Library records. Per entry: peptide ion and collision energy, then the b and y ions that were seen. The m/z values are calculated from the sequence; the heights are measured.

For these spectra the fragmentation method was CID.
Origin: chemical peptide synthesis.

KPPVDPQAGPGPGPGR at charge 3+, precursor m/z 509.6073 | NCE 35
175.1190 (rel. int. 3) y1
226.1550 (rel. int. 7) b2
232.1404 (rel. int. 1) y2
242.1373 (rel. int. 14) y5^2
269.1552 (rel. int. 1) b5^2
270.6481 (rel. int. 2) y6^2
317.6816 (rel. int. 1) b6^2
319.1745 (rel. int. 100) y7^2
323.2078 (rel. int. 1) b3
329.1932 (rel. int. 6) y3
347.6852 (rel. int. 38) y8^2
381.7109 (rel. int. 12) b7^2
383.2037 (rel. int. 18) y9^2
386.2146 (rel. int. 5) y4
417.2294 (rel. int. 22) b8^2
422.2762 (rel. int. 5) b4
445.7402 (rel. int. 56) b9^2
447.2330 (rel. int. 2) y10^2
483.2674 (rel. int. 61) y5
494.2665 (rel. int. 7) b10^2
495.7594 (rel. int. 37) y11^2
522.7773 (rel. int. 30) b11^2
537.3031 (rel. int. 25) b5
540.2889 (rel. int. 16) y6
553.2729 (rel. int. 4) y12^2
571.3036 (rel. int. 3) b12^2
599.8144 (rel. int. 6) b13^2
602.8071 (rel. int. 1) y13^2
634.3559 (rel. int. 6) b6
637.3416 (rel. int. 69) y7
648.3408 (rel. int. 1) b14^2
651.3335 (rel. int. 6) y14^2
694.3631 (rel. int. 29) y8
699.8599 (rel. int. 1) y15^2
762.4145 (rel. int. 36) b7
765.4002 (rel. int. 13) y9
833.4516 (rel. int. 18) b8
890.4730 (rel. int. 38) b9
893.4588 (rel. int. 1) y10
990.5115 (rel. int. 1) y11
1044.5472 (rel. int. 6) b11

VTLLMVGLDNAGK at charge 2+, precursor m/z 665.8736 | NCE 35
201.1234 (rel. int. 1) b2
204.1343 (rel. int. 3) y2
275.1714 (rel. int. 4) y3
309.1663 (rel. int. 1) y6^2
314.2074 (rel. int. 5) b3
387.2112 (rel. int. 1) y8^2
389.2143 (rel. int. 11) y4
427.2915 (rel. int. 14) b4
452.7315 (rel. int. 1) y9^2
504.2412 (rel. int. 31) y5
509.2735 (rel. int. 1) y10^2
558.3320 (rel. int. 29) b5
565.8156 (rel. int. 13) y11^2
616.3394 (rel. int. 3) y12^2
617.3253 (rel. int. 25) y6
657.4004 (rel. int. 65) b6
674.3468 (rel. int. 100) y7
714.4219 (rel. int. 12) b7
773.4152 (rel. int. 61) y8
827.5059 (rel. int. 17) b8
904.4557 (rel. int. 53) y9
942.5328 (rel. int. 7) b9
1017.5397 (rel. int. 18) y10
1056.5758 (rel. int. 4) b10
1127.6129 (rel. int. 10) b11
1130.6238 (rel. int. 11) y11
1184.6344 (rel. int. 3) b12
1231.6715 (rel. int. 1) y12

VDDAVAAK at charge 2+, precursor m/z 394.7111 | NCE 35
147.1128 (rel. int. 2) y1
215.1026 (rel. int. 43) b2
218.1499 (rel. int. 3) y2
230.1499 (rel. int. 1) y5^2
287.6634 (rel. int. 1) y6^2
289.1870 (rel. int. 14) y3
330.1296 (rel. int. 11) b3
345.1768 (rel. int. 1) y7^2
388.2554 (rel. int. 27) y4
401.1667 (rel. int. 3) b4
459.2926 (rel. int. 11) y5
500.2351 (rel. int. 5) b5
571.2722 (rel. int. 2) b6
574.3195 (rel. int. 100) y6
642.3093 (rel. int. 2) b7
689.3464 (rel. int. 42) y7

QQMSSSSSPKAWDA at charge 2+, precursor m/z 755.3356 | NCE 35
257.1244 (rel. int. 5) b2
388.1649 (rel. int. 6) b3
391.1612 (rel. int. 11) y3
431.2087 (rel. int. 2) y8^2
462.1983 (rel. int. 7) y4
475.1969 (rel. int. 4) b4
518.2407 (rel. int. 3) y10^2
524.7401 (rel. int. 1) b10^2
560.2586 (rel. int. 6) b11^2
562.2289 (rel. int. 6) b5
590.2933 (rel. int. 13) y5
627.2770 (rel. int. 15) y12^2
649.2610 (rel. int. 8) b6
653.2982 (rel. int. 34) b12^2
687.3461 (rel. int. 100) y6
691.3063 (rel. int. 11) y13^2
710.8117 (rel. int. 83) b13^2
736.2930 (rel. int. 10) b7
774.3781 (rel. int. 47) y7
823.3251 (rel. int. 13) b8
861.4101 (rel. int. 40) y8
920.3778 (rel. int. 2) b9
948.4421 (rel. int. 39) y9
1035.4741 (rel. int. 33) y10
1048.4728 (rel. int. 6) b10
1119.5099 (rel. int. 9) b11
1122.5062 (rel. int. 31) y11
1253.5466 (rel. int. 29) y12
1305.5892 (rel. int. 4) b12

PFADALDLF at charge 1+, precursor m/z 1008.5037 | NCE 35
279.1703 (rel. int. 1) y2
316.1656 (rel. int. 4) b3
394.1973 (rel. int. 1) y3
431.1925 (rel. int. 45) b4
502.2296 (rel. int. 18) b5
507.2813 (rel. int. 1) y4
578.3184 (rel. int. 1) y5
615.3137 (rel. int. 38) b6
693.3454 (rel. int. 1) y6
730.3406 (rel. int. 93) b7
764.3825 (rel. int. 2) y7
843.4247 (rel. int. 100) b8
911.4509 (rel. int. 1) y8

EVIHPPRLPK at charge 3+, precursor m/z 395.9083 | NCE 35
147.1128 (rel. int. 6) y1
179.1284 (rel. int. 1) y3^2
229.1183 (rel. int. 8) b2
240.1343 (rel. int. 1) b4^2
244.1656 (rel. int. 2) y2
257.1790 (rel. int. 3) y4^2
305.7054 (rel. int. 5) y5^2
337.1870 (rel. int. 3) b6^2
342.2024 (rel. int. 1) b3
354.2318 (rel. int. 100) y6^2
357.2496 (rel. int. 5) y3
415.2376 (rel. int. 2) b7^2
422.7612 (rel. int. 45) y7^2
479.2613 (rel. int. 56) b4
479.3033 (rel. int. 56) y8^2
513.3508 (rel. int. 2) y4
520.3060 (rel. int. 14) b9^2
610.4035 (rel. int. 1) y5
707.4563 (rel. int. 2) y6

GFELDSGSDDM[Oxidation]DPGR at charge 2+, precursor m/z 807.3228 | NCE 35
232.1404 (rel. int. 1) y2
329.1932 (rel. int. 72) y3
334.1397 (rel. int. 21) b3
411.1584 (rel. int. 1) y7^2
444.2201 (rel. int. 15) y4
447.2238 (rel. int. 14) b4
454.6743 (rel. int. 1) y8^2
483.1851 (rel. int. 1) y9^2
526.7011 (rel. int. 3) y10^2
562.2507 (rel. int. 29) b5
584.2146 (rel. int. 4) y11^2
591.2555 (rel. int. 19) y5
640.7566 (rel. int. 27) y12^2
649.2828 (rel. int. 31) b6
705.2779 (rel. int. 21) y13^2
706.2825 (rel. int. 50) y6
706.3043 (rel. int. 50) b7
778.8121 (rel. int. 3) y14^2
793.3363 (rel. int. 19) b8
821.3094 (rel. int. 36) y7
908.3414 (rel. int. 64) y8
908.3632 (rel. int. 64) b9
965.3629 (rel. int. 73) y9
1023.3901 (rel. int. 13) b10
1052.3949 (rel. int. 100) y10
1167.4219 (rel. int. 96) y11
1170.4255 (rel. int. 15) b11
1280.5060 (rel. int. 22) y12
1285.4525 (rel. int. 88) b12
1382.5052 (rel. int. 2) b13
1409.5486 (rel. int. 2) y13
1439.5267 (rel. int. 6) b14

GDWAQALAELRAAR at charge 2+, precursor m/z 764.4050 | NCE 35
246.1561 (rel. int. 1) y2
317.1932 (rel. int. 1) y3
359.1350 (rel. int. 1) b3
393.7327 (rel. int. 1) y7^2
430.1721 (rel. int. 3) b4
450.2747 (rel. int. 1) y8^2
473.2943 (rel. int. 1) y4
485.7932 (rel. int. 1) y9^2
549.8226 (rel. int. 2) y10^2
558.2307 (rel. int. 2) b5
585.3411 (rel. int. 2) y11^2
586.3784 (rel. int. 5) y5
606.3120 (rel. int. 1) b11^2
629.2678 (rel. int. 5) b6
678.3807 (rel. int. 100) y12^2
715.4210 (rel. int. 1) y6
735.8942 (rel. int. 1) y13^2
742.3519 (rel. int. 1) b7
786.4581 (rel. int. 2) y7
813.3890 (rel. int. 1) b8
899.5421 (rel. int. 1) y8
942.4316 (rel. int. 1) b9
970.5792 (rel. int. 1) y9
1055.5156 (rel. int. 1) b10
1098.6378 (rel. int. 1) y10
1169.6749 (rel. int. 1) y11
1211.6167 (rel. int. 1) b11
1282.6538 (rel. int. 1) b12
1353.6909 (rel. int. 3) b13
1355.7543 (rel. int. 1) y12

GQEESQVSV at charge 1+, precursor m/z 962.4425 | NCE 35
304.1867 (rel. int. 1) y3
315.1299 (rel. int. 2) b3
432.2453 (rel. int. 2) y4
444.1725 (rel. int. 5) b4
519.2773 (rel. int. 4) y5
531.2045 (rel. int. 3) b5
648.3199 (rel. int. 2) y6
659.2631 (rel. int. 14) b6
758.3315 (rel. int. 100) b7
777.3625 (rel. int. 3) y7
845.3635 (rel. int. 35) b8